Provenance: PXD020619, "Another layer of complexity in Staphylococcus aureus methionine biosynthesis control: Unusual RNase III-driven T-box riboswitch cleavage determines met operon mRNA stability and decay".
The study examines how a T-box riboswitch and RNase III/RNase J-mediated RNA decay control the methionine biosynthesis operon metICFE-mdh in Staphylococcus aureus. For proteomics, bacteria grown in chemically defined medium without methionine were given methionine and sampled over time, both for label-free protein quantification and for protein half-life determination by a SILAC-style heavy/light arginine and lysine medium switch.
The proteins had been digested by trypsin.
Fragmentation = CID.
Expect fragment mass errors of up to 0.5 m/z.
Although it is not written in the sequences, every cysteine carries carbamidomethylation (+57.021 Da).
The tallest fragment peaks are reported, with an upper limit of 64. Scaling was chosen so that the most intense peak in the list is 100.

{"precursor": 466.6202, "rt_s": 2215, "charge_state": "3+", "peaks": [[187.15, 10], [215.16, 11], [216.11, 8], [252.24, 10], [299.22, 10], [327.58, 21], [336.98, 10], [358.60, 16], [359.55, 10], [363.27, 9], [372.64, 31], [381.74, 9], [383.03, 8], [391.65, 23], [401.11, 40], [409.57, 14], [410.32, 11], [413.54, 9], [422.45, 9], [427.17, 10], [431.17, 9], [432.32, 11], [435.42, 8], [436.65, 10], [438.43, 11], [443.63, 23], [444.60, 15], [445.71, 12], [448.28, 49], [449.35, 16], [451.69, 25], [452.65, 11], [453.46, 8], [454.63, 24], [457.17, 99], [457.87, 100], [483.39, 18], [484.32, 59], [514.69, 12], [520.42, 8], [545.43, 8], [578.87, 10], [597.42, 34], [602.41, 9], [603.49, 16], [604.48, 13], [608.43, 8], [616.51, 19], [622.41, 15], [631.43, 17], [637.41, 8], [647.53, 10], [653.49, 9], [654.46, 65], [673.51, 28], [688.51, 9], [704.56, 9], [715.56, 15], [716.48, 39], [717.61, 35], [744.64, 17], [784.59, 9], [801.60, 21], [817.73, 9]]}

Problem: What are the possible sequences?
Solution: {"K[Label:13C(6)15N(2)]PVVLAGAGINQSK[Label:13C(6)15N(2)]": "99%"}

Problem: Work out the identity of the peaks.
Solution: y(7)(2+) (363.27), b(8)(2+) (372.64), y(8)-18(2+) (383.03), b(9)(2+) (401.11), b(4) (432.32), b(10)(2+) (457.87), y(4) (484.32), b(5) (545.43), b(12)(2+) (578.87), y(5) (597.42), b(6) (616.51), b(13)(2+) or y(13)-18(2+) (622.41), y(13)(2+) (631.43), y(6)-17 (637.41), y(6) (654.46), b(7) (673.51), b(8) (744.64), b(9) (801.60)

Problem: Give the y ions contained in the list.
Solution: y4, y5, y6, y7 and y13.

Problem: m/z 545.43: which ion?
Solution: At m/z 545.43: b(5), corresponding to the first 5 residues (KPVVL), charge 1+.

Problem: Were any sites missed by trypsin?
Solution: It has none.

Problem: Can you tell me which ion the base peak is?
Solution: The annotation at m/z 457.87 is b(10)(2+), which stands for the first 10 residues (KPVVLAGAGI), charge 2+.